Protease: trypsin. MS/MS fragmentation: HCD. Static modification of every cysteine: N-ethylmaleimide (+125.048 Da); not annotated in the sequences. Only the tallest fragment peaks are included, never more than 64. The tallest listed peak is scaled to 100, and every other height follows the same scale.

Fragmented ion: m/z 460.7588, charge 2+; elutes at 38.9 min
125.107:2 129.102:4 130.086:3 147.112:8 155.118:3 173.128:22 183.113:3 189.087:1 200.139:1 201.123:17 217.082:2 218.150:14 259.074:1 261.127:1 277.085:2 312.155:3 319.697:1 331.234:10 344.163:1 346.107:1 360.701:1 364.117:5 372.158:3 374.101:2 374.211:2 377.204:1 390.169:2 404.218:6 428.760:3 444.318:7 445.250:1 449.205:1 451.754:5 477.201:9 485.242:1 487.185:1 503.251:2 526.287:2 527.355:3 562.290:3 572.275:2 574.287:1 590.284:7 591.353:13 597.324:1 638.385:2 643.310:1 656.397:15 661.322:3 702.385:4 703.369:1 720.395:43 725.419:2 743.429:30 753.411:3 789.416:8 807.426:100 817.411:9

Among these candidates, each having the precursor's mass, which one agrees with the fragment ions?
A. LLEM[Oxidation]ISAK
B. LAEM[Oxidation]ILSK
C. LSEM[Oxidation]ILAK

LSEM[Oxidation]ILAK, listed as C.

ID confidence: 0.99
Peak labels: 129.102: y1-H2O | 130.086: y1-NH3 | 147.112: y1 | 173.128: a2 | 183.113: b2-H2O | 189.087: internal-SE-CO | 200.139: y2-H2O | 201.123: b2 | 217.082: internal-SE | 218.150: y2 | 259.074: internal-EM[Oxidation]-H2O | 261.127: internal-M[Oxidation]I | 277.085: internal-EM[Oxidation] | 312.155: b3-H2O | 331.234: y3 | 346.107: internal-SEM[Oxidation]-H2O | 360.701: y6++ | 364.117: internal-SEM[Oxidation] | 372.158: internal-EM[Oxidation]I-H2O | 374.211: internal-M[Oxidation]IL | 390.169: internal-EM[Oxidation]I | 404.218: y7++ | 428.760: prec-CH4SO++ | 444.318: y4 | 445.250: internal-M[Oxidation]ILA | 449.205: a4 | 451.754: prec-H2O++ | 477.201: b4 | 503.251: internal-EM[Oxidation]IL | 526.287: b5-CH4SO | 527.355: y5-CH4SO | 562.290: a5 | 572.275: b5-H2O | 590.284: b5 | 591.353: y5 | 656.397: y6-CH4SO | 702.385: y6-H2O | 703.369: b6 | 720.395: y6 | 743.429: y7-CH4SO | 789.416: y7-H2O | 807.426: y7